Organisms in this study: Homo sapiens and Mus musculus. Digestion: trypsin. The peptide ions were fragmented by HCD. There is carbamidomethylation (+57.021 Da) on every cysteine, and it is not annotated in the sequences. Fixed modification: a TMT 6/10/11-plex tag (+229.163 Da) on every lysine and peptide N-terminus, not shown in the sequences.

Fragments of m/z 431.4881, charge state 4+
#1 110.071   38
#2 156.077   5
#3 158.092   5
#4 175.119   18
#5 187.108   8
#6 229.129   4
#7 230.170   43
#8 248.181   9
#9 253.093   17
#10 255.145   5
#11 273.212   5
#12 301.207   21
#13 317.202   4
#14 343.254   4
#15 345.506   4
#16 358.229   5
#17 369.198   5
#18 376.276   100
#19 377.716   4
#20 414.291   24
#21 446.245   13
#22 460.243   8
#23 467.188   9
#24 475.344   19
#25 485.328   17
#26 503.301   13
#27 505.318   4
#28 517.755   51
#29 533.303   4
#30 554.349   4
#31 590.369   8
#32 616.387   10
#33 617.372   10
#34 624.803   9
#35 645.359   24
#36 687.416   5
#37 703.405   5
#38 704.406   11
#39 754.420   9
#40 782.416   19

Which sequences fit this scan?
{"ALACHHDVDVK": "near certain"}

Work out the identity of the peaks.
H immonium 110.07, tag ion 230.17, int. HD 253.09, a1 273.21, b1 301.21, b7^3+ 345.51, y1 376.28, b2 414.29, b6^2+ 460.24, int. HDVD 467.19, y2 475.34, b3 485.33, b7^2+ 517.76, y3 590.37, b9^2+ 624.80, b4 645.36, a5 754.42, b5 782.42

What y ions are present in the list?
y1, y2 and y3.

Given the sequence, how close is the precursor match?
Taking 431.4895 as the calculated m/z, the error equals -3.2 ppm.

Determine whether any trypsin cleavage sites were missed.
No, none.

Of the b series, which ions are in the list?
b1, b2, b3, b4, b5, b6, b7 and b9.